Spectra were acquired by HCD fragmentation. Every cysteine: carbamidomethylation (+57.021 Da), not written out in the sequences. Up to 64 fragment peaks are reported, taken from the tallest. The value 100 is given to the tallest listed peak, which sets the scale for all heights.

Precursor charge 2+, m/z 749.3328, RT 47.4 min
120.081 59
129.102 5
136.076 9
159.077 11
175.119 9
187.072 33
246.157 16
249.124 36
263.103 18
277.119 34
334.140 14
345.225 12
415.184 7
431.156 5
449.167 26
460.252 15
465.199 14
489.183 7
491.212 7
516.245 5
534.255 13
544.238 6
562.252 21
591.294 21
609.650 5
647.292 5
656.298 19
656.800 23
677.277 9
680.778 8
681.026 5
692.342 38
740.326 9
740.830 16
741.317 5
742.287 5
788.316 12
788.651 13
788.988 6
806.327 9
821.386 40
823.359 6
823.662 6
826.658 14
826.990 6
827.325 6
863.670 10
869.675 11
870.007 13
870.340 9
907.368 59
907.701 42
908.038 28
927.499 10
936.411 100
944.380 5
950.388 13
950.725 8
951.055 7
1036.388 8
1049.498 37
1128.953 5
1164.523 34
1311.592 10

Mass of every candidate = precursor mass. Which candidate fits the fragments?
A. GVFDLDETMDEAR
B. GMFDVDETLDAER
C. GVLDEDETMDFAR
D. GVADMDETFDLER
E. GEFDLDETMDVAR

The answer is GEFDLDETMDVAR, option E.

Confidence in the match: almost certain
Marked peaks: Imm-F = 120.081, a2 = 159.077, y1 = 175.119, b2 = 187.072, y2 = 246.157, internal EF-28 = 249.124, internal FD = 263.103, internal EF = 277.119, b3 = 334.140, y3 = 345.225, b4-18 = 431.156, b4 = 449.167, y4 = 460.252, internal FDLD = 491.212, y9-18^2+ = 516.245, a5 = 534.255, b5-18 = 544.238, b5 = 562.252, y5 = 591.294, y11-18^2+ = 647.292, y11^2+ = 656.298, y11^2+ isotope = 656.800, b6 = 677.277, y6 = 692.342, p-18^2+ = 740.326, b7-18 = 788.316, b7 = 806.327, y7 = 821.386, b8 = 907.368, y8 = 936.411, y9 = 1049.498, y10 = 1164.523, y11 = 1311.592